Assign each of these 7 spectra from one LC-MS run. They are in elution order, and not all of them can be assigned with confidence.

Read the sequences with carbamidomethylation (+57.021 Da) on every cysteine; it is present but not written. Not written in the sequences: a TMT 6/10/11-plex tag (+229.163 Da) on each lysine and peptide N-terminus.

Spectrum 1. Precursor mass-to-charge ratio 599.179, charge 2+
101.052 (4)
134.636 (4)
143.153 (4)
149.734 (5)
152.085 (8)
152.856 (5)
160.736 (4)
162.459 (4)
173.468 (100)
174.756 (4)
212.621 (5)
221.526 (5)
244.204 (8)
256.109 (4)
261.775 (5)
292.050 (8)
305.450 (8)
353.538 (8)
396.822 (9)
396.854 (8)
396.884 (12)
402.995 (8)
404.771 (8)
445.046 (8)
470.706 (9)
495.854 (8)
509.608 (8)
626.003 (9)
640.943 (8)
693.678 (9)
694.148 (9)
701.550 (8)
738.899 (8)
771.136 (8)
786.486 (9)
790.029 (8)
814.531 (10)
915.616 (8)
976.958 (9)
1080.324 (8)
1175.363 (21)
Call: unidentified

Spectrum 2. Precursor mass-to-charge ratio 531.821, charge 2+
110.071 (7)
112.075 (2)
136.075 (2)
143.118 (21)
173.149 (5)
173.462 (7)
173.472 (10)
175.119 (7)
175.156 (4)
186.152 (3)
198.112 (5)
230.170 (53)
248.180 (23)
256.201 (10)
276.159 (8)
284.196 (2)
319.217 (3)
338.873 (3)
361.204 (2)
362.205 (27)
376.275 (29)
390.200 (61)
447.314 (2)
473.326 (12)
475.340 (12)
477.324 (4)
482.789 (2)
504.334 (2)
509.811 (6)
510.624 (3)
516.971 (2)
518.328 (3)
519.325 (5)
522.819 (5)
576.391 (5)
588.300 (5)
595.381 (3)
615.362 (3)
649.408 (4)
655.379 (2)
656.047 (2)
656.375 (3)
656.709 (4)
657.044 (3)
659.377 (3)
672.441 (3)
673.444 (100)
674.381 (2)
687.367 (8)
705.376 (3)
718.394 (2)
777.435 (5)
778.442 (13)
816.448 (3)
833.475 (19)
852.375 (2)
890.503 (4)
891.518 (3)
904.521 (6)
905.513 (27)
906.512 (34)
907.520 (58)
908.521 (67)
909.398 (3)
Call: unassigned

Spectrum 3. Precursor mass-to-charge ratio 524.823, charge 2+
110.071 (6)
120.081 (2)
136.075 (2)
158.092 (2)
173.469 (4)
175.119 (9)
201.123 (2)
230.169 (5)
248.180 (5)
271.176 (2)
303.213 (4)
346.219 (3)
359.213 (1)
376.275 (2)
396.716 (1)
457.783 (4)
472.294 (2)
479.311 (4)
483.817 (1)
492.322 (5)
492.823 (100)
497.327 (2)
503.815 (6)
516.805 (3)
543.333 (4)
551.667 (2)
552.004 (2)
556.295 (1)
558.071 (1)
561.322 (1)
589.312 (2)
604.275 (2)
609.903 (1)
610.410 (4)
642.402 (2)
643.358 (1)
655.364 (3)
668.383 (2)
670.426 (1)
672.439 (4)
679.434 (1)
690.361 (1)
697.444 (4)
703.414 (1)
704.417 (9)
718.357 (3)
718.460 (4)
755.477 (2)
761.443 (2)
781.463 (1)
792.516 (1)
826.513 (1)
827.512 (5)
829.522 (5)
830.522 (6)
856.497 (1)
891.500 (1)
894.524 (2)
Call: M[+15.9949]ALISLR (confidence 0.70)
Peak annotations:
m/z 175.12: y1
m/z 672.44: y6
m/z 561.32: b3
m/z 761.44: b5
m/z 158.09: y1-NH3
m/z 271.18: y2-NH3
m/z 497.33: b3-CH4SO
m/z 610.41: b4-CH4SO
m/z 697.44: b5-CH4SO
m/z 492.82: precursor-CH4SO^2
m/z 230.17: whole tag

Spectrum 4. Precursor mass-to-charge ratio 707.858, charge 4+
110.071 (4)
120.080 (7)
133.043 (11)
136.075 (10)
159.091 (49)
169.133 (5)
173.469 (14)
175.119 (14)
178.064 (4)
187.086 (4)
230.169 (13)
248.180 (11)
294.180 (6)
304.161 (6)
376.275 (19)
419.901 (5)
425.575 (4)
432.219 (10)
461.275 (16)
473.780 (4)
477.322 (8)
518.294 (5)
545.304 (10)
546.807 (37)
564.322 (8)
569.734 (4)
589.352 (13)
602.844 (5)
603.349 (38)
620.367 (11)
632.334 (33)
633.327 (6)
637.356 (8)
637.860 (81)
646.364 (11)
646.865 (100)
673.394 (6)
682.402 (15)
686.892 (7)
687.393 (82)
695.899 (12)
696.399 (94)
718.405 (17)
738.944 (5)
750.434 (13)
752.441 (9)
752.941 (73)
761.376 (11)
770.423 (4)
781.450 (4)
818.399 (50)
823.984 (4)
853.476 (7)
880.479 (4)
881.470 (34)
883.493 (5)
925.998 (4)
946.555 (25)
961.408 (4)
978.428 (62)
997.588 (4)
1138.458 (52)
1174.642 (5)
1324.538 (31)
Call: unassigned

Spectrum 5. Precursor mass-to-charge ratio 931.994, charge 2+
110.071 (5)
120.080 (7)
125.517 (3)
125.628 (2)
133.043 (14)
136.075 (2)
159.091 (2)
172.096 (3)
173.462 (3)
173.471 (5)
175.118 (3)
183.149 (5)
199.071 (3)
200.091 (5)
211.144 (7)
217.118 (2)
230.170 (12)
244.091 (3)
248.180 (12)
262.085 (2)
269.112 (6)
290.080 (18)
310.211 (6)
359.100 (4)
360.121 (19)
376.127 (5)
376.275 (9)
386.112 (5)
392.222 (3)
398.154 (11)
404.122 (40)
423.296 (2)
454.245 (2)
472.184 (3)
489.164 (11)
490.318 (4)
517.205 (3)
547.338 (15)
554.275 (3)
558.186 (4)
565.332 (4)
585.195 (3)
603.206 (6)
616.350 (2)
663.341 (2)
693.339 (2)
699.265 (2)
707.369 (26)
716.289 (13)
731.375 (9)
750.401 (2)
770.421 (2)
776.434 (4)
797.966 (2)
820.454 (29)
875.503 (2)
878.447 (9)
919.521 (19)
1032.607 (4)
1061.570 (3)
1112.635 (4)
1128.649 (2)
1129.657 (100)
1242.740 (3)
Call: unidentified

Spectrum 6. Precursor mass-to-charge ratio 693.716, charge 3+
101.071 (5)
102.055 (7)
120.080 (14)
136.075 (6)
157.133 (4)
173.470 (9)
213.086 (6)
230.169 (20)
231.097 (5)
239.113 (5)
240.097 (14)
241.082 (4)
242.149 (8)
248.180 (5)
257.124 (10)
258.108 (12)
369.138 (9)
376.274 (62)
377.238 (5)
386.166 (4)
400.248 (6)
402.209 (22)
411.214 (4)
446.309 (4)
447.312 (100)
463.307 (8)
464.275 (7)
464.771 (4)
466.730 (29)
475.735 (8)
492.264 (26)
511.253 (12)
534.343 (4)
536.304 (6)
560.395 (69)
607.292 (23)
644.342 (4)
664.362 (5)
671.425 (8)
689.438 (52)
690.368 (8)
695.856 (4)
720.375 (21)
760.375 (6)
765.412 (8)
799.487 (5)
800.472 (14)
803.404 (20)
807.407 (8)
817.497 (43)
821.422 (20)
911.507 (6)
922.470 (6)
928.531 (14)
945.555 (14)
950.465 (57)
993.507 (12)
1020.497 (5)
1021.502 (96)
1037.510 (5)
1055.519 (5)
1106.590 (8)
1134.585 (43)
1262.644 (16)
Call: none found

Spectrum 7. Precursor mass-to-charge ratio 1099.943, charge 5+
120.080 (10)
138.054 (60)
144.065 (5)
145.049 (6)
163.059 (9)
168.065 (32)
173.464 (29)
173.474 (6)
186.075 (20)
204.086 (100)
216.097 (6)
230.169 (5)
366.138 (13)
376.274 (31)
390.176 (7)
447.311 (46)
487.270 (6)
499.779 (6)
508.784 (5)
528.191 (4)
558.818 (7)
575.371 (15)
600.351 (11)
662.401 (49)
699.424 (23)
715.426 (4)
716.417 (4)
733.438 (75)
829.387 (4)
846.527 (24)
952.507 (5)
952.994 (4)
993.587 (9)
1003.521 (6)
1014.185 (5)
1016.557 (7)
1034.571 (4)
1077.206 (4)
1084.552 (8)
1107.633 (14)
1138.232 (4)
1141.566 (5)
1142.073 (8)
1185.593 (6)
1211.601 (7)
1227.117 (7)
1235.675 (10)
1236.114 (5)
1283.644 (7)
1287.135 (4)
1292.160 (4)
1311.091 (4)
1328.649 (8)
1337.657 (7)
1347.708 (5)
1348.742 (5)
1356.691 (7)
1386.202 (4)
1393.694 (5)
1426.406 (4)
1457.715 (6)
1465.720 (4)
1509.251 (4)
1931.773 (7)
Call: none found

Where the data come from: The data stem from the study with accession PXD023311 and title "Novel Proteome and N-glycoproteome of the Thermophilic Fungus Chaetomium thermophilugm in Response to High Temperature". Material from Thermochaetoides thermophila was analysed. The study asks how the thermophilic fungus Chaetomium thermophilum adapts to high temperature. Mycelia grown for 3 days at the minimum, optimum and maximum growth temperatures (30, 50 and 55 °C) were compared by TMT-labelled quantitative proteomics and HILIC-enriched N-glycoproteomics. Sample conditions: strain: CGMCC 3.17990; material: mycelium; medium: CCM medium; time: 3 days growth; temperature: 30, 50 and 55 °C mixed in one TMT set; fraction: 13. The sample was digested using trypsin. Data were collected with HCD fragmentation on Q Exactive Plus.